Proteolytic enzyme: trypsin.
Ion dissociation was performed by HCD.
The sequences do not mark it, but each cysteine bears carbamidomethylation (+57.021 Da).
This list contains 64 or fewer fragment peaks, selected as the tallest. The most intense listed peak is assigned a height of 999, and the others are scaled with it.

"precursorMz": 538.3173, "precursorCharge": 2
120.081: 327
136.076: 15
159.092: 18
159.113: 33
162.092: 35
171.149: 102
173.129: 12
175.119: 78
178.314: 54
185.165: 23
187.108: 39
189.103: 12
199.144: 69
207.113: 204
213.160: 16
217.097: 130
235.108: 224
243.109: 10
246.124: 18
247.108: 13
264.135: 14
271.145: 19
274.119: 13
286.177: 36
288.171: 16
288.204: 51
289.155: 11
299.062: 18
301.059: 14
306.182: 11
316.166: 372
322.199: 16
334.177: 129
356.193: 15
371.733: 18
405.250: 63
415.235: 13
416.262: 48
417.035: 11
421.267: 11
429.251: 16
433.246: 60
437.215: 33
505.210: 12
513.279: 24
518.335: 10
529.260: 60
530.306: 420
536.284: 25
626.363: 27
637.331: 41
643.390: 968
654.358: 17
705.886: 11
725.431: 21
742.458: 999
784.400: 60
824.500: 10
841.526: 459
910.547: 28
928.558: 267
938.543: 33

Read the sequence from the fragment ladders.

For the precursor at m/z 538.3173 in charge state 2+, the neutral mass is 1074.620 Da.

Stepping through the y ions from the C-terminus, beginning from water plus a proton (19.018):
y1 175.119: +156.101 = R
y2 288.204: +113.085 = L/I
y3 416.262: +128.058 = Q
y4 530.306: +114.044 = N
y5 643.390: +113.084 = L/I
y6 742.458: +99.068 = V
y7 841.526: +99.068 = V
y8 928.558: +87.032 = S
End of the y ladder to MH+: 147.07 = F

The b series goes from the N-terminus, and its starting value is a proton (1.007):
b2 235.108: +234.101 = a gap, perhaps A + Y, or F + S, or H + P
b3 334.177: +99.069 = V
b4 433.246: +99.069 = V

FSVVINQLR, calculated mass 1074.619 Da, is the peptide that was matched. Caveat: nothing in these steps tells L from I.

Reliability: 99%
Interpreted peaks:
y1 +R: 175.119
y2 +L: 288.204
y3 +Q: 416.262
y4 +N: 530.306
y5 +I: 643.390
y5(2+): 322.199
y6 +V: 742.458
y6(2+): 371.733
y7 +V: 841.526
y7(2+): 421.267
y8 +S: 928.558
b2 +FS: 235.108
b3 +V: 334.177
b4 +V: 433.246
y4-NH3: 513.279
y5-NH3: 626.363
y6-NH3: 725.431
y7-NH3: 824.500
y8-H2O: 910.547
b2-H2O: 217.097
b3-H2O: 316.166
b4-H2O: 415.235
a2: 207.113
a3: 306.182
a4: 405.250
int(SV-CO): 159.113
int(VV-CO): 171.149
int(VI-CO): 185.165
int(SV): 187.108
int(VV): 199.144
int(VI): 213.160
int(NQ): 243.109
int(SVV): 286.177
int(INQ): 356.193
F immonium: 120.081